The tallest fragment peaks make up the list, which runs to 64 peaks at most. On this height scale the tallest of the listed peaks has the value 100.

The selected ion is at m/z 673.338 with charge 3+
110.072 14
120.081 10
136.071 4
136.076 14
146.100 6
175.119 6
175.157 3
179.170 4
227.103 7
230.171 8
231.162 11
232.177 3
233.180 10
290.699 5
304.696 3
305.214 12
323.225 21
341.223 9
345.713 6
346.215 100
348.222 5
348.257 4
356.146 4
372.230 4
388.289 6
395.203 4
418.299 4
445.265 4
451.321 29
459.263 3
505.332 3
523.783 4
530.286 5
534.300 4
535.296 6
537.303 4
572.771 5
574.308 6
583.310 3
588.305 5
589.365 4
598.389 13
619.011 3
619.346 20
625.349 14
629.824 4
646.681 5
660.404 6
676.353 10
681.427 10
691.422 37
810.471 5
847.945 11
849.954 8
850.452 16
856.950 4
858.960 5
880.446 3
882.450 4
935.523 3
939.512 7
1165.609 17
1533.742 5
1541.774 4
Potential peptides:
  (tmtpro)-RFT(ph)PEEEM(ox)FK(tmtpro), 0.99
Mods: a TMTpro tag on the N-terminus, phosphorylation on T3, oxidation on M8 and a TMTpro tag on K10 | Calculated monoisotopic mass: 2016.9877 Da | Backbone bonds with an ion: 6 of 9 | Protein: Ankyrin-2 (Ank2, Q8C8R3) | Position in protein: 2540-2549 | Taxon: Mus musculus | Residues the ladder does not order: P4-E6, E7-M8
Ions assigned:
120.081,imm. F
231.162,b1++
304.696,b2++
305.214,tag ion
346.215,b3-H3PO4++
356.146,PEE internal
395.203,b3++
451.321,y1
459.263,b5-H3PO4++
523.783,b6-H3PO4++
572.771,b6++
588.305,b7-H3PO4++
598.389,y2
681.427,y3-CH4SO
691.422,b3-H3PO4
810.471,y4-CH4SO
939.512,y5-CH4SO
1165.609,y7-CH4SO

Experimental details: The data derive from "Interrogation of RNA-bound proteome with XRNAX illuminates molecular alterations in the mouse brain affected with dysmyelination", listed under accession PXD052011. The biological material was derived from Mus musculus. Sample details: material: whole brain. Enzyme used for proteolysis: trypsin. Recorded with HCD fragmentation (instrument: Q Exactive HF-X).